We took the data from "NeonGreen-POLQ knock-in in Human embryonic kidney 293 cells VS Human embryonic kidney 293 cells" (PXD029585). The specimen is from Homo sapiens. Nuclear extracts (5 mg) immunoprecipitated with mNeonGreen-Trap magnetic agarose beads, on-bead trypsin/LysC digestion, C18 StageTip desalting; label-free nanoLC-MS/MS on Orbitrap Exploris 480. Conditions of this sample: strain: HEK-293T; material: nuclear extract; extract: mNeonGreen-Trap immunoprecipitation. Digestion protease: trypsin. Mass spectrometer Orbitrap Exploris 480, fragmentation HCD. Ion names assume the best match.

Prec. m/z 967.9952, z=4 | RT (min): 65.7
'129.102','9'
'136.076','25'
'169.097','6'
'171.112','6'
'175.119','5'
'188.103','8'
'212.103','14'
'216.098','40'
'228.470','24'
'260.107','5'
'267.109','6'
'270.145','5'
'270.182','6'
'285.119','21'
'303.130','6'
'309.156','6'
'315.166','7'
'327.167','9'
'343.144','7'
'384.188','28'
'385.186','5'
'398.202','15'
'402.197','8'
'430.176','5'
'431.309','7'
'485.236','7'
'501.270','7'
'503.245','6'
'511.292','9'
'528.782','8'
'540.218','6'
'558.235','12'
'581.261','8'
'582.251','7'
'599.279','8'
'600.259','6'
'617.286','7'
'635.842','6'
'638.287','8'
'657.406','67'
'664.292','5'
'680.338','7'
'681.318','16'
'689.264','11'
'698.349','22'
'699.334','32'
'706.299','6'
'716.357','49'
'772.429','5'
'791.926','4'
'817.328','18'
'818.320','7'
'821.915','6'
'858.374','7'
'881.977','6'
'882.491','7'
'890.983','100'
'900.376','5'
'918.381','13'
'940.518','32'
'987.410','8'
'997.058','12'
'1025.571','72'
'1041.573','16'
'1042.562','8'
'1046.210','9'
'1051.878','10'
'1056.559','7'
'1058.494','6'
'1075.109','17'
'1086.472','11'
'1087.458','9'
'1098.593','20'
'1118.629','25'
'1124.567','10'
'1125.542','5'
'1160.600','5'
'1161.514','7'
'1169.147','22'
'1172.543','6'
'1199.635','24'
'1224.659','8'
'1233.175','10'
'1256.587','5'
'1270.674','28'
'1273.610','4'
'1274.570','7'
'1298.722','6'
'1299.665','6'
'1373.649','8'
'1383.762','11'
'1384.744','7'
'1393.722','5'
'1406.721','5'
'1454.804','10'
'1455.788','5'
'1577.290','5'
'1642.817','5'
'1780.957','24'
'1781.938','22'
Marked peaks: {"y3+": 431.309, "y5+": 657.406, "y6+": 772.429, "y9+": 1041.573, "y10+": 1098.593, "y11+": 1199.635, "y12+": 1270.674, "y12++": 635.842, "y13+": 1383.762, "y14+": 1454.804, "y15++": 791.926, "y17+": 1780.957, "y17++": 890.983, "y18++": 940.518, "y19++": 997.058, "y20++": 1025.571, "y21++": 1075.109, "y22++": 1118.629, "y23++": 1169.147, "y24++": 1233.175, "y30+++": 1051.878, "b2+": 216.098, "b3+": 303.130, "b4+": 402.197, "b5+": 503.245, "b6+": 617.286, "b7+": 716.357, "b10+": 1058.494, "y1-H2O+": 129.102, "y17-H2O++": 881.977, "y24-NH3++": 1224.659, "b3-H2O+": 285.119, "b4-H2O+": 384.188, "b5-H2O+": 485.236, "b6-H2O+": 599.279, "b6-NH3+": 600.259, "b7-H2O+": 698.349, "b7-NH3+": 699.334, "a2+": 188.103, "int GI": 171.112, "int PN": 212.103, "int QM": 260.107, "int PTA": 270.145, "int VGI": 270.182, "int PTQ-H2O": 309.156, "int VTN": 315.166, "int PTQ": 327.167, "int PNM": 343.144, "int PTQA": 398.202, "int PNMS": 430.176, "int PTQAI": 511.292, "int PNMSQ": 558.235}
Candidate: NTSVTNVPNMSQMQTSVGIVPTQAIATGPTADPEKRK
Reliability: near certain, 99%
Chemical formula: C162H274N48O57S2
Calculated mass: 3867.9459 Da
Precursor error: +1.5 ppm
Share of listed intensity explained: 70%
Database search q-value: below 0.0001
Source protein: CREB-binding protein (CREBBP, Q92793)
Protein positions: 316-352
Species: Homo sapiens
Precursor neutral mass: 3867.952 Da
Order not shown by the fragments: N1-T2, P8-M10, S11-M13, P21-T22, P29-A31, P33-E34, K35-K37